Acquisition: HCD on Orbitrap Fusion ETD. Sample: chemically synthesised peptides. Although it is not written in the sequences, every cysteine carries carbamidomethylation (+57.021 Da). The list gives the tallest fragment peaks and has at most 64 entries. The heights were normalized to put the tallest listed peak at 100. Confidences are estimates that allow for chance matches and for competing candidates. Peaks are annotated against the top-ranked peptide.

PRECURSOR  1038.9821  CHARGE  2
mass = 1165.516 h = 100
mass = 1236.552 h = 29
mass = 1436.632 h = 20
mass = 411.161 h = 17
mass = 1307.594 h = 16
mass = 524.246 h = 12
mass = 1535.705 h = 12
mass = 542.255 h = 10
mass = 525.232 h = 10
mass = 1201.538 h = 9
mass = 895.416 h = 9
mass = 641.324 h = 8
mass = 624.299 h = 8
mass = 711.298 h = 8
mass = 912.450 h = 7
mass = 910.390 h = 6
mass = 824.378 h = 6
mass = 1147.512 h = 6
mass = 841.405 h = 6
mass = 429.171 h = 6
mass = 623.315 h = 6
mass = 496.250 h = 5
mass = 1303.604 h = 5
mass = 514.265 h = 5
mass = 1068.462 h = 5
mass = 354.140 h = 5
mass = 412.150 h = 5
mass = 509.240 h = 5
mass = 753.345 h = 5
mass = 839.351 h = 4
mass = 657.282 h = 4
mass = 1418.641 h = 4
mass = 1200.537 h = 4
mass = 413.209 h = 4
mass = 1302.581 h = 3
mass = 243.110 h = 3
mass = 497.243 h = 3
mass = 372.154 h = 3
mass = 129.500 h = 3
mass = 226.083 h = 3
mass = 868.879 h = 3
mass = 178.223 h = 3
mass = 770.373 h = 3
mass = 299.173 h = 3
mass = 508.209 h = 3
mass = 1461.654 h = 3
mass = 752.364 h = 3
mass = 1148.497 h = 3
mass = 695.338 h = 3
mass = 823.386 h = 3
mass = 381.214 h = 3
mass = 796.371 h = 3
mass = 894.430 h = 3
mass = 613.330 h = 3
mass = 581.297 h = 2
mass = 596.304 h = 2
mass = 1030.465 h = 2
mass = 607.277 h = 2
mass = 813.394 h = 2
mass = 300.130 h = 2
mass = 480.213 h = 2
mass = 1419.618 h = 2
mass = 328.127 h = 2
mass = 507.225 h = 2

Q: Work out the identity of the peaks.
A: y4 (509.240), y6 (711.298), y7 (839.351), y8 (910.390), y10 (1068.462), y11 (1165.516), y12 (1236.552), y13 (1307.594), y14 (1436.632), y15 (1535.705), b3 (372.154), b4 (429.171), b5 (542.255), b6 (641.324), b7 (770.373), b8 (841.405), b9 (912.450), y11-H2O (1147.512), y11-NH3 (1148.497), y14-H2O (1418.641), y14-NH3 (1419.618), b2-H2O (226.083), b3-H2O (354.140), b4-H2O (411.161), b4-NH3 (412.150), b5-H2O (524.246), b5-NH3 (525.232), b6-H2O (623.315), b6-NH3 (624.299), b7-H2O (752.364), b7-NH3 (753.345), b8-H2O (823.386), b8-NH3 (824.378), b9-H2O (894.430), b9-NH3 (895.416), a5 (514.265), a6 (613.330), precursor-NH3++ (1030.465), int. NQ (243.110), int. QGL (299.173), int. NQG (300.130), int. NQGL (413.209)

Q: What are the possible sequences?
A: ENQGLVEAAPGTAQSDTTCK 0.99